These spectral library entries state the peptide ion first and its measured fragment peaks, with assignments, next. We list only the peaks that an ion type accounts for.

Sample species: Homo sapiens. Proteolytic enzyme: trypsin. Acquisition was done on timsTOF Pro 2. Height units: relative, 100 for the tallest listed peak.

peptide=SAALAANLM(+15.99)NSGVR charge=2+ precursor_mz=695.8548
ion at 414.235, 10 b5
ion at 467.258, 7 b6-H2O
ion at 524.772, 7 y10^2
ion at 532.278, 16 y5
ion at 581.295, 13 y11^2
ion at 599.314, 15 b7
ion at 615.317, 12 y6-CH4SO
ion at 616.818, 8 y12^2
ion at 679.311, 24 y6
ion at 687.336, 8 p-NH3^2
ion at 792.401, 43 y7
ion at 842.446, 12 y8-CH4SO
ion at 906.456, 43 y8
ion at 977.480, 72 y9
ion at 984.514, 13 y10-CH4SO
ion at 1031.493, 14 y10-NH3
ion at 1048.518, 100 y10
Chance of being right: 0.99